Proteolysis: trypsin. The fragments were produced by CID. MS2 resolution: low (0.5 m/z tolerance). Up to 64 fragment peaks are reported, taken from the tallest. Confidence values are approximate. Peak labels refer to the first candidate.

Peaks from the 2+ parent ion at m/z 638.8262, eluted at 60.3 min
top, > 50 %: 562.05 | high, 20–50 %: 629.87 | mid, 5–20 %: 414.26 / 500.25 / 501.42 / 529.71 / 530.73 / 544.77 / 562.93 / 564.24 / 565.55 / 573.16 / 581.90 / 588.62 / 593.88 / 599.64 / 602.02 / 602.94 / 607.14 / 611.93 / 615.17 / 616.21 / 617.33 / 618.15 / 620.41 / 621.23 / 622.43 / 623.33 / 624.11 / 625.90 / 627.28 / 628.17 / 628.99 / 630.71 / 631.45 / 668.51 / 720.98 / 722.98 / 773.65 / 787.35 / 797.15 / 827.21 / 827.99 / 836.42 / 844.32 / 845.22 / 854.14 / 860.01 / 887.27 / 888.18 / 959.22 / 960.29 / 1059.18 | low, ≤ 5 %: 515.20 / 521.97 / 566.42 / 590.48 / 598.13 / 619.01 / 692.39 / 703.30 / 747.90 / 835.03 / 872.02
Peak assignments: y7+ (773.65), precursor-H2O++ (629.87)
Peptide call: MSVADAEELIAK, good
Calculated monoisotopic mass: 1275.6381 Da
Error: -0.2 ppm
Matched intensity: 7%
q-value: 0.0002
Stretches of unproven order: M1-D5, A6-K12